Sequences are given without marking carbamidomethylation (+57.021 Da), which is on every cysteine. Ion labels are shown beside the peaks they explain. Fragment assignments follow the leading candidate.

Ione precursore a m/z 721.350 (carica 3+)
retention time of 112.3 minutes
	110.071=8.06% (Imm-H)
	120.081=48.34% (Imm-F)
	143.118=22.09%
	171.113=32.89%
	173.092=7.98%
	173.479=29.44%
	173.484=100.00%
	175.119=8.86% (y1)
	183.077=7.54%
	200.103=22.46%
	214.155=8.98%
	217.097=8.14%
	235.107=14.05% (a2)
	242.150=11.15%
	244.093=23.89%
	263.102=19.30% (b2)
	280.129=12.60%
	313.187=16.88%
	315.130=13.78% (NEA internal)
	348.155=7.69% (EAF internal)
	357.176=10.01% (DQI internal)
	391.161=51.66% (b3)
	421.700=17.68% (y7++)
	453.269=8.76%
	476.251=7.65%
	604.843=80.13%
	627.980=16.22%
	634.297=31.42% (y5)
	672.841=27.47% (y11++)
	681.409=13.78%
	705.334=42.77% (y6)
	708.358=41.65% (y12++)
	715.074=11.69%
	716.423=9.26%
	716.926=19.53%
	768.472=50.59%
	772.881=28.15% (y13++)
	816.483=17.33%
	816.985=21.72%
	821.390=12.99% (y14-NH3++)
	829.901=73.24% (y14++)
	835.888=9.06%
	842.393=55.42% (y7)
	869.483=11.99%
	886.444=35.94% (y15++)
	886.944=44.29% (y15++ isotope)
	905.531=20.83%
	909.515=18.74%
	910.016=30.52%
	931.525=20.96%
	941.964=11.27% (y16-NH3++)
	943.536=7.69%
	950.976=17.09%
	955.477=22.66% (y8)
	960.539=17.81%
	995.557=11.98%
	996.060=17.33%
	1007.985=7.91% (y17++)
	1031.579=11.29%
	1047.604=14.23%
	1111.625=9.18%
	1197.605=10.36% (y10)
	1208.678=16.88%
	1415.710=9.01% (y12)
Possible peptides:
  FDQINEAFELLHAGECLR (0.99)
Modified residues: only the fixed ones | Molecular formula: C95H144N26O30S | Cleavages seen: 13 of 17 | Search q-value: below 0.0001 | Order taken from the database: E9-L10, G14-L17

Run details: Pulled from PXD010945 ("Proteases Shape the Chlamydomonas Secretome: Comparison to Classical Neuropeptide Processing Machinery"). Sample species: Chlamydomonas reinhardtii. Experimental condition: material: soluble secretome of mating gametes; extract: SDS-PAGE gel slice, tryptic digest. Cleavage enzyme: trypsin. Spectra from Orbitrap Fusion, fragmentation method HCD.